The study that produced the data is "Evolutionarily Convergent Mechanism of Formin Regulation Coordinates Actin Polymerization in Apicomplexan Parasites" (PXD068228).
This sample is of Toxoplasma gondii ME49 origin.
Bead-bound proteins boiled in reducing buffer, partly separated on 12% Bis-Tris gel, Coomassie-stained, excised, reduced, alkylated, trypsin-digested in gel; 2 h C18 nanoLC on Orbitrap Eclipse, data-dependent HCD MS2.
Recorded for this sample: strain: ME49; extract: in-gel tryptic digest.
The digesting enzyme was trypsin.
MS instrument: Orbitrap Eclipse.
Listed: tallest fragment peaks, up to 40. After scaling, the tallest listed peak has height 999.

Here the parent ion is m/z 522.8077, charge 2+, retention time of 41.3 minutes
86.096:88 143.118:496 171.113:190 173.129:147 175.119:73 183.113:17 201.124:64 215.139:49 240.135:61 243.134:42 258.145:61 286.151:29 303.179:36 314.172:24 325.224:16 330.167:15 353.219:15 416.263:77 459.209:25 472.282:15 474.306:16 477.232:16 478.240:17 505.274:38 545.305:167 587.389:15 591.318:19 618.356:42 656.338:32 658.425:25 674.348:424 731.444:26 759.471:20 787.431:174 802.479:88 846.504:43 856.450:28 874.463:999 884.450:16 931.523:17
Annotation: 175.119 is y1 | 474.306 is y4 | 587.389 is y5 | 658.425 is y6 | 759.471 is y7 | 846.504 is y8 | 472.282 is y9++ | 171.113 is a2 | 258.145 is a3 | 86.096 is L/I immonium
Peptide candidates:
#1 TPSTAIVLSR - high, 90%
Mods: none | Chemical formula: C45H81N13O15 | Calculated monoisotopic mass: 1043.5975 Da | Protein: Aquaporin 1 (TGRH88_039160, A0A7J6K0V1) | Residues: 68-77 | Protein's organism: Toxoplasma gondii | Measured neutral mass: 1043.601 Da | Order taken from the database: V7-S9
Another precursor seems to contribute: AVSLEEIQR/2 at m/z 522.79, with 303.179 is y2 | 416.263 is y3 | 545.305 is y4 | 674.348 is y5 | 787.431 is y6 | 874.463 is y7